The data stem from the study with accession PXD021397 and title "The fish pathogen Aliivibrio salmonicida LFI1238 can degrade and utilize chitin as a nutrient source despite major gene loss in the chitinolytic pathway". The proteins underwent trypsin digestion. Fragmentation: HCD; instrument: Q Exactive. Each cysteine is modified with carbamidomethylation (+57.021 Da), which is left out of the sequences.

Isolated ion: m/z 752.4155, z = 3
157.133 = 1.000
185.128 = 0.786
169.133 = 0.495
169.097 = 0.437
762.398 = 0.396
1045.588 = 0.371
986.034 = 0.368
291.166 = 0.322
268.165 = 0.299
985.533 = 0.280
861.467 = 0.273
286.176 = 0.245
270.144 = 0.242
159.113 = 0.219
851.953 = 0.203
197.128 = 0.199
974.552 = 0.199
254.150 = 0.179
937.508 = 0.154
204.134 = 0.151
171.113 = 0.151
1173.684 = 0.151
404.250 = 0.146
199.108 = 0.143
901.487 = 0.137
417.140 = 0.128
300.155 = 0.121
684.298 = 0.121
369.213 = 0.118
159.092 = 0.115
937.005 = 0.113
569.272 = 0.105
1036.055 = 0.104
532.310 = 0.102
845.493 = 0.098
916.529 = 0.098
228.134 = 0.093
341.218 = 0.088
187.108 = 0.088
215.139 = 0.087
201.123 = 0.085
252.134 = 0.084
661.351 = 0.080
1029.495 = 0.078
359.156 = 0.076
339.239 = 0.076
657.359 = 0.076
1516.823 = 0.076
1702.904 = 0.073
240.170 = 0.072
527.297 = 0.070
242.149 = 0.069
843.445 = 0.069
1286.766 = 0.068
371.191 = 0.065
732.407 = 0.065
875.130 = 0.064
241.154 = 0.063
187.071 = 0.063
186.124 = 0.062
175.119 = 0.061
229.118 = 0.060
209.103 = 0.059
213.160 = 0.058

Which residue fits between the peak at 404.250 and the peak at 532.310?
Observed 128.060, residue mass 128.059, matched to glutamine (Q).

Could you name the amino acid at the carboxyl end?
K, lysine.

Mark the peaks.
204.134 = y_2+ +GK, 291.166 = y_3+ +S, 404.250 = y_4+ +L, 532.310 = y_5+ +Q, 661.351 = y_6+ +E, 762.398 = y_7+ +T, 861.467 = y_8+ +V, 974.552 = y_9+ +L, 1045.588 = y_10+ +A, 1173.684 = y_11+ +K, 1286.766 = y_12+ +L, 1516.823 = y_14+ +DD, 1702.904 = y_15+ +W, 851.953 = y_15++, 901.487 = y_16++ +V, 937.005 = y_17++ +A, 985.533 = y_18++ +P, 657.359 = y_18+++, 1036.055 = y_19++ +T, 185.128 = b_2+ +AI, 286.176 = b_3+ +T, 186.124 = y_2-H2O+, 187.108 = y_2-NH3+, 268.165 = b_3-H2O+, 157.133 = a_2+, 169.097 = int PA, 171.113 = int AV, 197.128 = int IT-H2O, 199.108 = int TP, 201.123 = int VT, 213.160 = int LV, 215.139 = int IT, 229.118 = int DL, 242.149 = int QL, 252.134 = int TPA-H2O, 270.144 = int TPA, 359.156 = int TEQ, 369.213 = int TPAV, 371.191 = int EQL, 417.140 = int WDD, 569.272 = int PAVWD, 684.298 = int PAVWDD, 159.092 = W immonium, 937.508 = y_17++ 13C, 986.034 = y_18++ 13C

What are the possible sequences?
1. AITPAVWDDLKALVTEQLSGK	confident, 99%